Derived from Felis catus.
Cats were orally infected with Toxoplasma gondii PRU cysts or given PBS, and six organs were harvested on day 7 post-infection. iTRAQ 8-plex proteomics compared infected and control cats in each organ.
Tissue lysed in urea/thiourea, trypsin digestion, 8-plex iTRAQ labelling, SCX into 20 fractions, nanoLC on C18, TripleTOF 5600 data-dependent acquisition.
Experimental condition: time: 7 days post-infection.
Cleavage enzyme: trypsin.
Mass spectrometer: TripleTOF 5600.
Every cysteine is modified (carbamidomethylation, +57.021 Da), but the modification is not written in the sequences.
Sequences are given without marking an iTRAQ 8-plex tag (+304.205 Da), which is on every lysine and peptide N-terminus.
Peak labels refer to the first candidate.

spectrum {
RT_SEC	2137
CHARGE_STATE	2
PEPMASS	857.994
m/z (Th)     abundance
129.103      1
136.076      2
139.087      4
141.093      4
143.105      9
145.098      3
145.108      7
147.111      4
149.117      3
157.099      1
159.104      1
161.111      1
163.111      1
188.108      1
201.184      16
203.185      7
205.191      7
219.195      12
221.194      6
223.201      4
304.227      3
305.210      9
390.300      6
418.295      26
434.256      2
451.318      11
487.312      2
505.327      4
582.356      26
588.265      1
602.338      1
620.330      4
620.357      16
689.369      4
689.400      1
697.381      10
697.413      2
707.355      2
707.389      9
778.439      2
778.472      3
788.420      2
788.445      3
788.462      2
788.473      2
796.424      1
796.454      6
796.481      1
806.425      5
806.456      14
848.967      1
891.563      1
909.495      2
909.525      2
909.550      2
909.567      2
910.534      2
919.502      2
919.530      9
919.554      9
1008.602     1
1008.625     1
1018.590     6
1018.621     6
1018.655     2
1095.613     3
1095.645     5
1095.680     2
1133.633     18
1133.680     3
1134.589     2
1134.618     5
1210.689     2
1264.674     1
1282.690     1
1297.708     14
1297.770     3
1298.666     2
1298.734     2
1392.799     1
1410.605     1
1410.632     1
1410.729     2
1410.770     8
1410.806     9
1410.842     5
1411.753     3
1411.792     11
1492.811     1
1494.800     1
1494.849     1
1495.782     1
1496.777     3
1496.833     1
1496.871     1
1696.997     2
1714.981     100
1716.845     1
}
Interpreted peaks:
- y1+, 451.318
- y2+, 582.356
- y3+, 697.381
- y4+, 796.454
- y5+, 909.550
- y6+, 1008.602
- y7+, 1095.645
- y8+, 1210.689
- y9+, 1297.708
- b1+, 418.295
- b2+, 505.327
- b3+, 620.357
- b4+, 707.389
- b5+, 806.456
- b6+, 919.530
- b7+, 1018.621
- b8+, 1133.633
- b9+, 1264.674
- y4-H2O+, 778.439
- b2-H2O+, 487.312
- b3-H2O+, 602.338
- b4-H2O+, 689.369
- b5-H2O+, 788.445
- a1+, 390.300
- precursor+, 1714.981
- tag ion, 305.210
Shortlist:
* ISDSVLVDMK (0.99)
PTMs: only the fixed ones | Elemental formula: C61[13C]14H131N17[15N]2O23S | Calculated mass: 1713.9796 Da | Share of listed intensity explained: 57% | Cleavages seen: 9 of 9 | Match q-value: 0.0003